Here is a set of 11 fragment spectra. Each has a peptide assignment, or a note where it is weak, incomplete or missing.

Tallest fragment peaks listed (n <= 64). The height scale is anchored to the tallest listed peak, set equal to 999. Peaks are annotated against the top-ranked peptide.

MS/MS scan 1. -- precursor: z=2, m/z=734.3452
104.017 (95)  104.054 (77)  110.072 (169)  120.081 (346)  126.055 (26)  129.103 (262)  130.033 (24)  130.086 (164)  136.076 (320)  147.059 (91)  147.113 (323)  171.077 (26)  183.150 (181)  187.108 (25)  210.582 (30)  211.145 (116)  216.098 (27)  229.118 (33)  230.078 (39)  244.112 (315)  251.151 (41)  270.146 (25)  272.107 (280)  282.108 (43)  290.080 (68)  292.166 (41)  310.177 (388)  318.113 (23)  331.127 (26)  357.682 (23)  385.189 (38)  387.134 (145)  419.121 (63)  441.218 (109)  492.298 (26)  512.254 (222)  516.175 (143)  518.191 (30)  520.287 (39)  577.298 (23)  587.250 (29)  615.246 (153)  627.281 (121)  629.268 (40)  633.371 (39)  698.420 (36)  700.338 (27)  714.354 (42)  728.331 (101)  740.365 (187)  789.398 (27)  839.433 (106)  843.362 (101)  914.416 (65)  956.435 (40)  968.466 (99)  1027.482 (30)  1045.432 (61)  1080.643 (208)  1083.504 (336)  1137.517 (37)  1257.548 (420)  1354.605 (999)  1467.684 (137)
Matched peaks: 147.113 [y1]; 310.177 [y2]; 441.218 [y3]; 512.254 [y4]; 627.281 [y5]; 740.365 [y6]; 839.433 [y7]; 968.466 [y8]; 1083.504 [y9]; 1257.548 [y10]; 1354.605 [y11]; 211.145 [b2]; 385.189 [b3]; 629.268 [b5]; 728.331 [b6]; 956.435 [b8]; 1027.482 [b9]; 129.103 [y1-H2O]; 130.086 [y1-NH3]; 292.166 [y2-H2O]; 183.150 [a2]; 700.338 [a6]; 1467.684 [precursor]; 229.118 [internal EV]; 244.112 [internal PC[+71.0371]-CO]; 272.107 [internal PC[+71.0371]]; 290.080 [internal C[+71.0371]D]; 318.113 [internal DAM]; 387.134 [internal PC[+71.0371]D]; 419.121 [internal C[+71.0371]DE]; 516.175 [internal PC[+71.0371]DE]; 518.191 [internal C[+71.0371]DEV]; 615.246 [internal PC[+71.0371]DEV]; 104.054 [imm(M)]; 136.076 [imm(Y)]
Candidate: IPC[+71.0371]DEVIDAMYK 90%
Organism: Bacillus subtilis; Measured neutral mass: 1466.676 Da

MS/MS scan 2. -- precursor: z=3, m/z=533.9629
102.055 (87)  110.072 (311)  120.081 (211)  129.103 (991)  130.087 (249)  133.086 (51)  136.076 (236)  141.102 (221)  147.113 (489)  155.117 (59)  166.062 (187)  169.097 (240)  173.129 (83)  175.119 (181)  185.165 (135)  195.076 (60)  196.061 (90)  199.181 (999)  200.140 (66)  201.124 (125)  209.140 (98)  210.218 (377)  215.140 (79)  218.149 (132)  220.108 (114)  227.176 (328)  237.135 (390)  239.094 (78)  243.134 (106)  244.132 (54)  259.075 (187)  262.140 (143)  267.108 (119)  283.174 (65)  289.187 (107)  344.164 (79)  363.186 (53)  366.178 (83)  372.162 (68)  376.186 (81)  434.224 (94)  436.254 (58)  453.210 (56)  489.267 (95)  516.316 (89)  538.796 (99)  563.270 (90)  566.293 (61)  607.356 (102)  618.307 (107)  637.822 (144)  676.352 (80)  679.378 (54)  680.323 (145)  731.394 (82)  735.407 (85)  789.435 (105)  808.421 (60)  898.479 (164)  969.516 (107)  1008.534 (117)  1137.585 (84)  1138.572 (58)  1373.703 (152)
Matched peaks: 147.113 [y1]; 218.149 [y2]; 289.187 [y3]; 436.254 [y4]; 680.323 [y6]; 808.421 [y7]; 1008.534 [y9]; 1137.585 [y10]; 637.822 [y11 2+]; 1373.703 [y12]; 227.176 [b2]; 679.378 [b6]; 129.103 [y1-H2O]; 130.087 [y1-NH3]; 200.140 [y2-H2O]; 201.124 [y2-NH3]; 199.181 [a2]; 366.178 [internal VHE]; 453.210 [internal VHES]; 102.055 [imm(E)]; 110.072 [imm(H)]; 120.081 [imm(F)]
Candidate: LIVHESIKDEFAAK 99%
Modified residues: none; Calculated monoisotopic mass: 1598.8668 Da; Intensity explained: 50%; Organism: Bacillus subtilis; Measured neutral mass: 1598.867 Da

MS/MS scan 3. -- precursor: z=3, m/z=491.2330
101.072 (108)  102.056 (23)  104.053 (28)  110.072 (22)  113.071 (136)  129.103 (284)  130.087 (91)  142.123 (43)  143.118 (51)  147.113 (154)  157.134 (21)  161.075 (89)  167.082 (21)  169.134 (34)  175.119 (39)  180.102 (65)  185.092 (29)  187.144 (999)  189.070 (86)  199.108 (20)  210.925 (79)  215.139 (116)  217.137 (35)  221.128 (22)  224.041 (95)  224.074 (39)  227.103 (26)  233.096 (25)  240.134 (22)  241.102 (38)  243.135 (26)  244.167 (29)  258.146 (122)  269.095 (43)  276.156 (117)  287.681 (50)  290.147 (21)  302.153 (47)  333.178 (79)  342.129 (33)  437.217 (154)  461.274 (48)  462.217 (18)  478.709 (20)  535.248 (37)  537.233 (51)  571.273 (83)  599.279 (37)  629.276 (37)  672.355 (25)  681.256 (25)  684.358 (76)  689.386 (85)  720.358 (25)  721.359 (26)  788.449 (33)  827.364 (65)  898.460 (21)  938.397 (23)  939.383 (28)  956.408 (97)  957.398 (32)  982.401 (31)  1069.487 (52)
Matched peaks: 147.113 [y1]; 276.156 [y2]; 462.217 [y4]; 599.279 [y5]; 827.364 [y7]; 956.408 [y8]; 478.709 [y8 2+]; 1069.487 [y9]; 535.248 [y9 2+]; 629.276 [y11 2+]; 215.139 [b2]; 129.103 [y1-H2O]; 130.087 [y1-NH3]; 258.146 [y2-H2O]; 938.397 [y8-H2O]; 939.383 [y8-NH3]; 187.144 [a2]; 244.167 [a3]; 161.075 [internal GM-CO]; 189.070 [internal GM]; 243.135 [internal IE]; 302.153 [internal LGM]; 102.056 [imm(E)]; 104.053 [imm(M)]; 110.072 [imm(H)]
Candidate: TLGMIENNHADEK 99%
Modified residues: none; Calculated monoisotopic mass: 1470.6773 Da; Intensity explained: 58%; Organism: Bacillus subtilis; Measured neutral mass: 1470.677 Da

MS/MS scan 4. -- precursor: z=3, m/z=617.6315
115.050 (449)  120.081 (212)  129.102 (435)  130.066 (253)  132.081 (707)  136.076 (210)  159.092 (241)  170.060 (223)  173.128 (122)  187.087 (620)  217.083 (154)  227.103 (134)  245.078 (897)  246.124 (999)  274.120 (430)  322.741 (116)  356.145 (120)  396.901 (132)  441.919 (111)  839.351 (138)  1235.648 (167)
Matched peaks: 1235.648 [y10]; 187.087 [b3 2+]; 129.102 [y1-H2O]; 356.145 [b3-NH3]; 136.076 [imm(Y)]
Candidate: KEDDQYYVYTVKDGK 60%
Measured neutral mass: 1849.873 Da

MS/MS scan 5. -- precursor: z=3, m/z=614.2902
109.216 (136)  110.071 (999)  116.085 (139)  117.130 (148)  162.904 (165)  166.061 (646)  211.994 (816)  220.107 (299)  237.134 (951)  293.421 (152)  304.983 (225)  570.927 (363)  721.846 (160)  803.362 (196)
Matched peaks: 237.134 [b2]; 110.071 [imm(H)]
Candidate: VHYEDISHADENRQK 60%
Measured neutral mass: 1839.849 Da

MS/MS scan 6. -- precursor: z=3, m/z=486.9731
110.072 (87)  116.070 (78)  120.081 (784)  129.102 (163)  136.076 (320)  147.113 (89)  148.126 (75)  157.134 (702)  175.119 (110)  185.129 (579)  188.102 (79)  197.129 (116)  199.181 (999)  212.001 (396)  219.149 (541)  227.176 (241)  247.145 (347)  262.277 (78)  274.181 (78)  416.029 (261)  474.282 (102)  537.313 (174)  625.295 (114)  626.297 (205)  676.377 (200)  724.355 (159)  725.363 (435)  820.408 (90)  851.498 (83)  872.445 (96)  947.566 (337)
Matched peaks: 147.113 [y1]; 537.313 [y4]; 947.566 [y8]; 474.282 [y8 2+]; 227.176 [b2]; 129.102 [y1-H2O]; 199.181 [a2]; 136.076 [imm(Y)]
Candidate: LIAITPSIIAYRK 90%
Modified residues: none; Calculated monoisotopic mass: 1457.8970 Da; Intensity explained: 30%; Organism: Bacillus subtilis; Measured neutral mass: 1457.897 Da

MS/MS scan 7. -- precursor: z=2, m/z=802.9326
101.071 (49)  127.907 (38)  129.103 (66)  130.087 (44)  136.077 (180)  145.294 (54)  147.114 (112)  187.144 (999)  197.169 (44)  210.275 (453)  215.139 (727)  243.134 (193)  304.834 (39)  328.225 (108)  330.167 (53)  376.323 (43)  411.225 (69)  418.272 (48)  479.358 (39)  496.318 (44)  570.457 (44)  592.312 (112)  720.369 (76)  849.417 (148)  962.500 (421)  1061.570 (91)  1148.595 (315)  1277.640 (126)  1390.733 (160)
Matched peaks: 147.114 [y1]; 418.272 [y4]; 592.312 [y5]; 720.369 [y6]; 849.417 [y7]; 962.500 [y8]; 1061.570 [y9]; 1148.595 [y10]; 1277.640 [y11]; 1390.733 [y12]; 215.139 [b2]; 328.225 [b3]; 129.103 [y1-H2O]; 130.087 [y1-NH3]; 187.144 [a2]; 243.134 [internal LE]; 330.167 [internal LES]; 101.071 [imm(Q)]
Candidate: TILESVLEQC[+71.0371]SALK 90%
Organism: Bacillus subtilis; Measured neutral mass: 1603.851 Da

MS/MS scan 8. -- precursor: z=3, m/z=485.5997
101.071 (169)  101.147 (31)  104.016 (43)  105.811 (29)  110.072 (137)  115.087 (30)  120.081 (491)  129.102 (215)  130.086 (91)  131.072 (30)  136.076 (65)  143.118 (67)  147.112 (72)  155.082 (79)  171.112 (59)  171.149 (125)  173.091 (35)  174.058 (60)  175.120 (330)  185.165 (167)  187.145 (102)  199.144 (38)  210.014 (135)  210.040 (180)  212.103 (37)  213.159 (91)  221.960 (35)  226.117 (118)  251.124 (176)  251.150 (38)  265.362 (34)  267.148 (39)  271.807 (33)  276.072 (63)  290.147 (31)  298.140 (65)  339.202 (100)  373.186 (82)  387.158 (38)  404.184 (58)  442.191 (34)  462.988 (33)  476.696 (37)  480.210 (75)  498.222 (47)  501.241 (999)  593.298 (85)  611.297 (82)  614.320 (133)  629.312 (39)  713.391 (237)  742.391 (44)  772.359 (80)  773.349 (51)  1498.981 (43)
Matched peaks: 175.120 [y1]; 290.147 [y2]; 404.184 [y3]; 501.241 [y4]; 251.124 [y4 2+]; 614.320 [y5]; 713.391 [y6]; 629.312 [b6]; 742.391 [b7]; 387.158 [y3-NH3]; 498.222 [b5-H2O]; 611.297 [b6-H2O]; 173.091 [a2]
Candidate: EAVDTLIVIPNDR 99%
Modified residues: none; Calculated monoisotopic mass: 1453.7777 Da; Intensity explained: 39%; Organism: Bacillus subtilis; Measured neutral mass: 1453.777 Da

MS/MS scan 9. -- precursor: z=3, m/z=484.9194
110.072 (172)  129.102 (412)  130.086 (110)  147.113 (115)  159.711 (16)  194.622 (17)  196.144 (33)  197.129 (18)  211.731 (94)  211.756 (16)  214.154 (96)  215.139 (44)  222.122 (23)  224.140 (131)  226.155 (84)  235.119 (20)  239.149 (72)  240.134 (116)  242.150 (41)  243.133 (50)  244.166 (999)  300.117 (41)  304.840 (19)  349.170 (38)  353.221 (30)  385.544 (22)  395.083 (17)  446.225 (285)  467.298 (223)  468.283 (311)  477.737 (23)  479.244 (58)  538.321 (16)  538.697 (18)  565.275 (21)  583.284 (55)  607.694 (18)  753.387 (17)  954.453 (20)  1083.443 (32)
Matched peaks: 147.113 [y1]; 349.170 [y3]; 446.225 [y4]; 583.284 [y5]; 477.737 [y9 2+]; 129.102 [y1-H2O]; 130.086 [y1-NH3]; 565.275 [y5-H2O]; 239.149 [b2-H2O]; 240.134 [b2-NH3]; 353.221 [b3-NH3]; 753.387 [b7-H2O]; 479.244 [precursor-NH3 3+]; 300.117 [internal PSD]; 110.072 [imm(H)]
Candidate: QKLESGQVHPSDK 90%
Modified residues: none; Calculated monoisotopic mass: 1451.7369 Da; Intensity explained: 40%; Organism: Bacillus subtilis; Measured neutral mass: 1451.736 Da

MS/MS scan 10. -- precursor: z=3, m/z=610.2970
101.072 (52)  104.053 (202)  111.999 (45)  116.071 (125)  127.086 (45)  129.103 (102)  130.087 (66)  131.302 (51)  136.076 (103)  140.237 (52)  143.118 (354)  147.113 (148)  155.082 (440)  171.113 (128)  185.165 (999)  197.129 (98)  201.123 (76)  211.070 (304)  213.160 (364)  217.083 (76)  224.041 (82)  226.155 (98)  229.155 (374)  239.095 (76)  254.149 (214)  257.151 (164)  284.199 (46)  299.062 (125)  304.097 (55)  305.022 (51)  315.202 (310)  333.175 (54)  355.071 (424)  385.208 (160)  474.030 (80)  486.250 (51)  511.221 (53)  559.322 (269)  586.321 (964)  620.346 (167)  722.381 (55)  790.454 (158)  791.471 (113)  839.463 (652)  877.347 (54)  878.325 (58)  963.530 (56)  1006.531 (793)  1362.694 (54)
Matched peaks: 147.113 [y1]; 333.175 [y3]; 586.321 [y6]; 839.463 [y9]; 171.113 [b2]; 877.347 [b9]; 129.103 [y1-H2O]; 130.087 [y1-NH3]; 143.118 [a2]; 254.149 [internal PGV]; 304.097 [internal MGD]; 104.053 [imm(M)]
Candidate: GLMGDSSDNIPGVPGVGEK 90%
Modified residues: none; Calculated monoisotopic mass: 1827.8673 Da; Intensity explained: 31%; Organism: Bacillus subtilis; Measured neutral mass: 1827.869 Da

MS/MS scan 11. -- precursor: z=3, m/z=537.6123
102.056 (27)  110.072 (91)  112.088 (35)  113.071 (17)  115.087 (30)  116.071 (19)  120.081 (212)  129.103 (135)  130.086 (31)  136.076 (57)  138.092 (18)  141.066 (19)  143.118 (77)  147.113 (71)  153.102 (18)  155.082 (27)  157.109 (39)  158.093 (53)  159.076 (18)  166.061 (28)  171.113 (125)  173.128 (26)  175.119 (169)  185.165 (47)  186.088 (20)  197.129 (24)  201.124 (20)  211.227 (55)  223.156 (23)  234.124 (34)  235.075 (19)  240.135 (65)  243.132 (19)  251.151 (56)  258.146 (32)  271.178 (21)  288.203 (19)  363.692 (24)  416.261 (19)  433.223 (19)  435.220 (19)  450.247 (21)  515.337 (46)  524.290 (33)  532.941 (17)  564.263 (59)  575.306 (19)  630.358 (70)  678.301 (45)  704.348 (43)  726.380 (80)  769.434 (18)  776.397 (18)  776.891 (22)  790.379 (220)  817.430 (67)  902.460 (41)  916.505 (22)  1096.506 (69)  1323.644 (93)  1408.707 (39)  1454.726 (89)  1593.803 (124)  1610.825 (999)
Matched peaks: 175.119 [y1]; 288.203 [y2]; 416.261 [y3]; 515.337 [y4]; 630.358 [y5]; 524.290 [y8 2+]; 1454.726 [y11]; 435.220 [b3]; 564.263 [b4]; 678.301 [b5]; 1096.506 [b8]; 1323.644 [b10]; 157.109 [y1-H2O]; 158.093 [y1-NH3]; 271.178 [y2-NH3]; 769.434 [y6-NH3]; 916.505 [y7-NH3]; 1610.825 [precursor]; 102.056 [imm(E)]; 112.088 [imm(R-NH3)]; 120.081 [imm(F)]
Candidate: RMFENFRDVQLR 99%
Modified residues: none; Calculated monoisotopic mass: 1609.8147 Da; Intensity explained: 52%; Organism: Bacillus subtilis; Measured neutral mass: 1609.815 Da

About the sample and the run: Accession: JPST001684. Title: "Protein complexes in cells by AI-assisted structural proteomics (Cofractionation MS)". Source organism: Bacillus subtilis subsp. subtilis str. 168. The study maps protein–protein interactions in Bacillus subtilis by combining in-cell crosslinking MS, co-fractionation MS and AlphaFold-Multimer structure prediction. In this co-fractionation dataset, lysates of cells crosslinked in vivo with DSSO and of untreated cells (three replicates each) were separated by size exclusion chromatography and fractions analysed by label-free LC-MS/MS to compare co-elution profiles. Digestion of the proteins employed trypsin. The spectra were recorded on Q Exactive.